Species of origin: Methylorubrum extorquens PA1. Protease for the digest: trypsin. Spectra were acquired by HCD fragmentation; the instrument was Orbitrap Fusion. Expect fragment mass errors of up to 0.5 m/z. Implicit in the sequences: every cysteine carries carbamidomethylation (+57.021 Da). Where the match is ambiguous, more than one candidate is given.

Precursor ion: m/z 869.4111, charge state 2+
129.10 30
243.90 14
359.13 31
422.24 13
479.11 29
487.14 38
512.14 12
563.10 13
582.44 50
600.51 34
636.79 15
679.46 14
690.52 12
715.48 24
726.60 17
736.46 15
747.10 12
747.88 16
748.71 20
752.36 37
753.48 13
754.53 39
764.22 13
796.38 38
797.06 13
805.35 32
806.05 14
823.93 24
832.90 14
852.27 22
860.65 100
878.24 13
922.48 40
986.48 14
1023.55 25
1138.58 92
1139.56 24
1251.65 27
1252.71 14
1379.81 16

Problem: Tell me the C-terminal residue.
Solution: K, lysine.

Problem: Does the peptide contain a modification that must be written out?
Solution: No reportable modification.

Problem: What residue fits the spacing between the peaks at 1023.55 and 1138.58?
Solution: The gap comes to 115.03. The residue that fits is aspartate (D), residue mass 115.03.

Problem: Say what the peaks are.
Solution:
y3: 422.24
y6: 752.36
y8: 922.48
y9: 1023.55
y10: 1138.58
y11: 1251.65
y12: 1379.81
y12++: 690.52
y13++: 747.88
y14++: 805.35
b3: 359.13
b4: 487.14
b5: 600.51
b6: 715.48
b9: 986.48
y1-H2O: 129.10
b5-H2O: 582.44
b14++ or y14-H2O++: 796.38
precursor-H2O++: 860.65
y6 M+1: 753.48
y10 M+1: 1139.56
y11 M+1: 1252.71

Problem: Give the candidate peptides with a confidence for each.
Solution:
  KDDKIDTGICIGCDK (99%)

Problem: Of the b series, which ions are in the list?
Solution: b3, b4, b5, b6 and b9.

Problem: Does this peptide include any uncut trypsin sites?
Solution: No cut occurred after K1 and K4, so the count is 2.